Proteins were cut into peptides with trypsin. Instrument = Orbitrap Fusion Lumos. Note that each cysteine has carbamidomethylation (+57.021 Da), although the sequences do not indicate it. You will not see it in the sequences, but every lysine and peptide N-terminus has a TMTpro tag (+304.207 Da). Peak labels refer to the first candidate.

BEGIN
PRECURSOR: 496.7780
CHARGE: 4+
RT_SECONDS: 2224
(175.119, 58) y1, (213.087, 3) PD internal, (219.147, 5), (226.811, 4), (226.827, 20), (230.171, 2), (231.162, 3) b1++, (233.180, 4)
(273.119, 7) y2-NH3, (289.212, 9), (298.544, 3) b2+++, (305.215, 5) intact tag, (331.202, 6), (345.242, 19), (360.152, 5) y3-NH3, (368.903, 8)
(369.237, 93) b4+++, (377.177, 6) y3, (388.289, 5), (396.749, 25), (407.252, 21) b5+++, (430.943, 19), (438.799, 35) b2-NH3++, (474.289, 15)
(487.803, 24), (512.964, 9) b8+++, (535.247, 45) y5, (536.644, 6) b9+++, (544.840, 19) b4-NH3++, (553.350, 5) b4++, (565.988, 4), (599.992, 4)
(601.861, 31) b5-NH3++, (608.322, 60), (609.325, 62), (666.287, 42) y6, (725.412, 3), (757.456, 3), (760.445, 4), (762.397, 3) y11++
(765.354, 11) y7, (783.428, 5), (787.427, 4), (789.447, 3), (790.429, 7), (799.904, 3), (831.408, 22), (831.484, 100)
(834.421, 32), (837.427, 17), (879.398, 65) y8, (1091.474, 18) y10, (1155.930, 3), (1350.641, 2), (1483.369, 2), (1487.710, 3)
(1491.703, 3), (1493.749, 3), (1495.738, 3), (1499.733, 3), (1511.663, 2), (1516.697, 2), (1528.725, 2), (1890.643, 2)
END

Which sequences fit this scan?
RKPDNVMSASDR [very strong]

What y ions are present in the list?
y1, y3, y5, y6, y7, y8, y10 and y11.

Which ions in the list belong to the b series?
b1, b2, b4, b5, b8 and b9.

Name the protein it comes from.
MotA/TolQ/ExbB proton channel domain-containing protein (Bd1168, Q6MNS0), residues 92 to 103.

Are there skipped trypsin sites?
Yes: after R1 (1 in all).